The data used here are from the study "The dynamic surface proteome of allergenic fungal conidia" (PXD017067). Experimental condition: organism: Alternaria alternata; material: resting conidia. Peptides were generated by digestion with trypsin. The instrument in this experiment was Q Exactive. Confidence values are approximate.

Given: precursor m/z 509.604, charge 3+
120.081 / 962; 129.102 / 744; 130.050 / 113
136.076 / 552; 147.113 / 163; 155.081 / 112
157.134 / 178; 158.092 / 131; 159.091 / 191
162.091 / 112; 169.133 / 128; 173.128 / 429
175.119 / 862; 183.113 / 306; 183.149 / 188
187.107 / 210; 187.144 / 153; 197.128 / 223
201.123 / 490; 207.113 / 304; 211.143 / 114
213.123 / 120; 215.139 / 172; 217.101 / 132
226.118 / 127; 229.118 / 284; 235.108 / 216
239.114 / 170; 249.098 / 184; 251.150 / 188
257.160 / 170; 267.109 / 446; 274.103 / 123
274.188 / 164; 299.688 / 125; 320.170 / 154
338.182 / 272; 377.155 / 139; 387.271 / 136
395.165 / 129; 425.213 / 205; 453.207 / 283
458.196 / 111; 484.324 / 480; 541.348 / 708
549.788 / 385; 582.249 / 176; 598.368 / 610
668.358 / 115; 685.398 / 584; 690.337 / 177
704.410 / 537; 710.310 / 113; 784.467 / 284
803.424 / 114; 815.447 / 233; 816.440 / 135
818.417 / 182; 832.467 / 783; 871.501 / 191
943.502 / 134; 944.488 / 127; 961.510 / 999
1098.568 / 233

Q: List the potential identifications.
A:
- IDSLHEQYGPIVR (firm)

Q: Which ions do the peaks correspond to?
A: Imm-Y = 136.08, int. GP = 155.08, y1-NH3 = 158.09, y1 = 175.12, int. PI-CO = 183.15, a2 = 201.12, int. PI = 211.14, b2 = 229.12, int. HE-CO = 239.11, int. HE-H2O = 249.10, int. LH = 251.15, y2-NH3 = 257.16, int. HE = 267.11, y2 = 274.19, int. SLH-H2O = 320.17, int. SLH = 338.18, int. HEQ-H2O = 377.16, y3 = 387.27, int. HEQ = 395.17, int. DSLH = 453.21, y4 = 484.32, y5 = 541.35, y9(2+) = 549.79, y6 = 704.41, y7-NH3 = 815.45, y7 = 832.47, y8-H2O = 943.50, y8-NH3 = 944.49, y8 = 961.51, y9 = 1098.57

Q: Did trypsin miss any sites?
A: No, none.

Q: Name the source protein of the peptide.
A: Putative sterigmatocystin biosynthesis P450 monooxygenase (AA0117_g4321, A0A4Q4NJQ9, Alternaria alternata), residues 57 to 69.

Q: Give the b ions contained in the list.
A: b2.

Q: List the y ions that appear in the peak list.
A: y1, y2, y3, y4, y5, y6, y7, y8 and y9.